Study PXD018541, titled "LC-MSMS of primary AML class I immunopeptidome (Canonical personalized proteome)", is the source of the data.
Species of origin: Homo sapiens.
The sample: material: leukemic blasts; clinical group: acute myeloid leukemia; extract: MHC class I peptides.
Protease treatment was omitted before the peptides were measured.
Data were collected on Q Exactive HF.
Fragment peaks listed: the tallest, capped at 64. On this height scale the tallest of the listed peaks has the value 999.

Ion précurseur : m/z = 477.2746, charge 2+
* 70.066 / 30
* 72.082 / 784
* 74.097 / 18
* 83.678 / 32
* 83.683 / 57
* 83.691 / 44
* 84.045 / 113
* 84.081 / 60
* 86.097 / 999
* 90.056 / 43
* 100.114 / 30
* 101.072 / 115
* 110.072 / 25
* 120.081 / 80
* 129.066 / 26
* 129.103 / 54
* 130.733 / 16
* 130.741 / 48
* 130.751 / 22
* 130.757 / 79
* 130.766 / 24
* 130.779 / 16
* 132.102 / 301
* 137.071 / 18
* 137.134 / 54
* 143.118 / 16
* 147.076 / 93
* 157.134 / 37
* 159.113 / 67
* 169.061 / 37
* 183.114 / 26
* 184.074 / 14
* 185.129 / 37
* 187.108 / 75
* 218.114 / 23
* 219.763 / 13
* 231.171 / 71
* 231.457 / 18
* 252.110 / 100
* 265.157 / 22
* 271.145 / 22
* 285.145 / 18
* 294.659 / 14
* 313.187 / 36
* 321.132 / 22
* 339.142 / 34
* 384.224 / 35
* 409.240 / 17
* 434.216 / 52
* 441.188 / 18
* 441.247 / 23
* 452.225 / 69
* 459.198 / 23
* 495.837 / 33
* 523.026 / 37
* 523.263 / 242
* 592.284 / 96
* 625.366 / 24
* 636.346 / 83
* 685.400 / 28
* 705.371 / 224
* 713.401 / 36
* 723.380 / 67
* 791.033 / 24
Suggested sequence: NHSLAISVI - high
PTMs: none; Calculated mass: 952.5342 Da; Matched intensity: 66%; Cleavages seen: 7 of 8; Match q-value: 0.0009; Observed mass: 952.535 Da; Order taken from the database: N1-H2
Interpreted peaks: 132.102 = y1, 231.171 = y2, 252.110 = b2, 339.142 = b3, 452.225 = b4, 523.263 = b5, 636.346 = b6, 723.380 = b7, 321.132 = b3-H2O, 434.216 = b4-H2O, 705.371 = b7-H2O, 157.134 = LA-CO internal, 159.113 = SV-CO internal, 185.129 = LA internal, 187.108 = SV internal, 72.082 = immonium V, 86.097 = immonium L/I, 110.072 = immonium H